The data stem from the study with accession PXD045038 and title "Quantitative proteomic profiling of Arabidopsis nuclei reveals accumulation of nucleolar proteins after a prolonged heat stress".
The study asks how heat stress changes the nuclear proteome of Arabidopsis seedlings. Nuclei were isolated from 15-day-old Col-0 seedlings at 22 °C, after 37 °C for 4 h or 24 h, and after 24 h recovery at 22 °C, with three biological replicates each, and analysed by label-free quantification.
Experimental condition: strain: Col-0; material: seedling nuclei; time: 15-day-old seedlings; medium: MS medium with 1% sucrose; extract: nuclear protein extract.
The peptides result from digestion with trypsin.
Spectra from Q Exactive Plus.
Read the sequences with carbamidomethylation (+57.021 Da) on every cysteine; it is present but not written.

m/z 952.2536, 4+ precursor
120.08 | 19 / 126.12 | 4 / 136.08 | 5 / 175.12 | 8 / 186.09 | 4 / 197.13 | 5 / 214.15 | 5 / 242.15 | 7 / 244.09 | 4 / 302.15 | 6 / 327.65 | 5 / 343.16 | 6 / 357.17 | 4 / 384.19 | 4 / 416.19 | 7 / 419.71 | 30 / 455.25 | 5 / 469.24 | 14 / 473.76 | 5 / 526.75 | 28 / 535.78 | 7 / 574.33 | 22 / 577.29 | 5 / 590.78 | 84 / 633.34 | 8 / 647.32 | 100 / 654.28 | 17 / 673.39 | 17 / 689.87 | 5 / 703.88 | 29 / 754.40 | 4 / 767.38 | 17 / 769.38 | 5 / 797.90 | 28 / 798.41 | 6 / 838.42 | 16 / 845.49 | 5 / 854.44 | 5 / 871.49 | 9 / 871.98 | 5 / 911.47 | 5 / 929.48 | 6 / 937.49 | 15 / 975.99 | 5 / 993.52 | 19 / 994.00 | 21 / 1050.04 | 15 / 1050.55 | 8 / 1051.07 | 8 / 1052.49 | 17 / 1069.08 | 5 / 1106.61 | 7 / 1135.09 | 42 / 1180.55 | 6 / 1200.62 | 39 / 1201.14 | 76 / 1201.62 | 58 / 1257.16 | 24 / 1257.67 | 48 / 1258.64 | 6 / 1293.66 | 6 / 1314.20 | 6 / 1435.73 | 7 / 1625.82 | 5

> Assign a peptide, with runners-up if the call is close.
SRGDTHLAVDQLIMGLLEDSQIRDLLNEVGVATAR
Confidence: confident, 99%

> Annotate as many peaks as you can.
175.12 y1 | 574.33 y6 | 673.39 y7 | 1257.67 y12 | 871.49 y16 2+ | 993.52 y18 2+ | 1050.04 y19 2+ | 1106.61 y20 2+ | 1135.09 y21 2+ | 1200.62 y22 2+ | 1257.16 y23 2+ | 416.19 b4 | 654.28 b6 | 327.65 b6 2+ | 767.38 b7 | 384.19 b7 2+ | 838.42 b8 | 419.71 b8 2+ | 937.49 b9 | 469.24 b9 2+ | 1052.49 b10 | 526.75 b10 2+ | 1180.55 b11 | 590.78 b11 2+ | 1293.66 b12 | 647.32 b12 2+ | 703.88 b13 2+ | 769.38 b14 2+ | 797.90 b15 2+ | 854.44 b16 2+ | 798.41 b22 3+ | 244.09 int(DQ) | 302.15 int(IMG) | 343.16 int(VDQ)

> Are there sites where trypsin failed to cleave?
The missed-cleavage count is 2, with no cut after R2 and R23.

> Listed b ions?
b4, b6, b7, b8, b9, b10, b11, b12, b13, b14, b15, b16 and b22.